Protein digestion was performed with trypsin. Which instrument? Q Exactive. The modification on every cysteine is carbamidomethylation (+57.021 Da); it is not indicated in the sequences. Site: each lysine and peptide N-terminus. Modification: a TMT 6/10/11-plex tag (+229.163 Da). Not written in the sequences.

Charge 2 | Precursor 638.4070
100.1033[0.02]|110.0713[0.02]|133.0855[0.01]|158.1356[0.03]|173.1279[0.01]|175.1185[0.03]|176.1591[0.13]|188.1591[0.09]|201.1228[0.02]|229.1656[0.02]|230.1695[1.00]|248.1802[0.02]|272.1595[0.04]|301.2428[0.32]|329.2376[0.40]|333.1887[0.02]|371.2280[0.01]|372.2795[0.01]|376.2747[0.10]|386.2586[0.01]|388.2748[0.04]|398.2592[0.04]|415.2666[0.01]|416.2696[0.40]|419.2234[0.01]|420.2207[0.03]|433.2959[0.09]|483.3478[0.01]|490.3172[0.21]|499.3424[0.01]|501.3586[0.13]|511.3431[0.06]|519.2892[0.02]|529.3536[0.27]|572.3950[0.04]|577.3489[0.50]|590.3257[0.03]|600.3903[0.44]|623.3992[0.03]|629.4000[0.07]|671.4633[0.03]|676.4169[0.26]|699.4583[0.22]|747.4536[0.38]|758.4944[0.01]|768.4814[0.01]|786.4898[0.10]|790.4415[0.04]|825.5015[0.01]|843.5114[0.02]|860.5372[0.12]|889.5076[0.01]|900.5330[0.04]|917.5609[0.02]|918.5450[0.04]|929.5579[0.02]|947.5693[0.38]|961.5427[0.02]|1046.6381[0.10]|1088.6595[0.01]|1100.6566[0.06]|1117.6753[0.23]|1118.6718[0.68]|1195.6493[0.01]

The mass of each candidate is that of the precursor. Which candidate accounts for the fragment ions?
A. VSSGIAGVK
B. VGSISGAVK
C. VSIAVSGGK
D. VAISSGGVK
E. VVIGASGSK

It's C: VSIAVSGGK.

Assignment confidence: 99%
Labelled peaks:
376.2747	y1
433.2959	y2
490.3172	y3
577.3489	y4
676.4169	y5
747.4536	y6
860.5372	y7
947.5693	y8
329.2376	b1
416.2696	b2
529.3536	b3
600.3903	b4
699.4583	b5
786.4898	b6
843.5114	b7
900.5330	b8
929.5579	y8-H2O
398.2592	b2-H2O
511.3431	b3-H2O
768.4814	b6-H2O
825.5015	b7-H2O
301.2428	a1
388.2748	a2
501.3586	a3
572.3950	a4
671.4633	a5
758.4944	a6
629.4000	precursor-H2O²⁺
173.1279	internal SI-CO
201.1228	internal SI
272.1595	internal SIA
371.2280	internal SIAV
230.1695	tag ion